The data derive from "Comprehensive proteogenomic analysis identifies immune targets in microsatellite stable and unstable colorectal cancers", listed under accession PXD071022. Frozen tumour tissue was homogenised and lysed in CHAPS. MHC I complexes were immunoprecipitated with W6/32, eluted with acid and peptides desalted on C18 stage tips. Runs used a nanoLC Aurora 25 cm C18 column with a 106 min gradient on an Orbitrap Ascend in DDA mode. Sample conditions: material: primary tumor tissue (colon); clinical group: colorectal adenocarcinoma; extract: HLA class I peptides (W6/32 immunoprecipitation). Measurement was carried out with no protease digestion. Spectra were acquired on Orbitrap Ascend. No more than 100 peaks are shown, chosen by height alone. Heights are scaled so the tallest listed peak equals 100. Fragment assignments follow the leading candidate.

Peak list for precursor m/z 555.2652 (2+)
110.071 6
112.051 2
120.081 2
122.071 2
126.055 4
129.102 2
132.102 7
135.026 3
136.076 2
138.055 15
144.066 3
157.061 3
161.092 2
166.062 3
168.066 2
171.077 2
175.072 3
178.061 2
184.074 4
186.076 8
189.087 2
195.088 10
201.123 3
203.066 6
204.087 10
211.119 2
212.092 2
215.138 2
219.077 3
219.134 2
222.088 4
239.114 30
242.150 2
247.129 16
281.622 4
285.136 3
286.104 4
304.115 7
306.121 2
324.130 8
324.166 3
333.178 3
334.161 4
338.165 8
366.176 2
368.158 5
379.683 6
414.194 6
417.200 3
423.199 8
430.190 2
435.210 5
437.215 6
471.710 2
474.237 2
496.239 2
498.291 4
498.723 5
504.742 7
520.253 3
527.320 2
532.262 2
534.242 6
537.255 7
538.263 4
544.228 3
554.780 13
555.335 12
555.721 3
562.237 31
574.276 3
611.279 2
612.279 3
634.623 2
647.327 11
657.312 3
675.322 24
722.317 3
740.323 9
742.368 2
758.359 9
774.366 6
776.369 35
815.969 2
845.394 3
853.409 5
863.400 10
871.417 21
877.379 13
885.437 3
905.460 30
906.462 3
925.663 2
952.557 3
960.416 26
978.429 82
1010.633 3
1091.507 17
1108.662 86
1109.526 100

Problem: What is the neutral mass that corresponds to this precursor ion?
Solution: 1108.516 Da = 2 × (m/z − 1.00728).

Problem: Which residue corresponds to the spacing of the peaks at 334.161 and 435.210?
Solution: The residue matching the gap of 101.049 is threonine (T), residue mass 101.048.

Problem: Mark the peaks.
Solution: {"132.102": "y1 +L", "247.129": "y2 +D", "334.161": "y3 +S", "435.210": "y4 +T", "742.368": "y7 +GHI", "871.417": "y8 +E", "504.742": "y9 2+ +H", "239.114": "b2 +TH", "368.158": "b3 +E", "562.237": "b5 +GH", "281.622": "b5 2+", "675.322": "b6 +I", "338.165": "b6 2+", "776.369": "b7 +T", "863.400": "b8 +S", "978.429": "b9 +D", "417.200": "y4-H2O", "853.409": "y8-H2O", "544.228": "b5-H2O", "657.312": "b6-H2O", "758.359": "b7-H2O", "379.683": "b7-H2O 2+", "845.394": "b8-H2O", "423.199": "b8-H2O 2+", "960.416": "b9-H2O", "211.119": "a2", "534.242": "a5", "647.327": "a6", "1109.526": "prec", "161.092": "internal TS-CO", "171.077": "internal TS-H2O", "175.072": "internal SD-CO", "189.087": "internal TS", "195.088": "internal GH", "203.066": "internal SD", "215.138": "internal IT", "286.104": "internal TSD-H2O", "304.115": "internal TSD", "306.121": "internal HEG-H2O", "324.130": "internal HEG", "437.215": "internal EGHI", "110.071": "H immonium"}

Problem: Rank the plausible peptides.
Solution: THEGHITSDL
Posterior probability: 0.99

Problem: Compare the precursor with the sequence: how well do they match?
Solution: With a calculated m/z of 555.2647, the error comes to +0.9 ppm.

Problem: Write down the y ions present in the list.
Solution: y1, y2, y3, y4, y7, y8 and y9.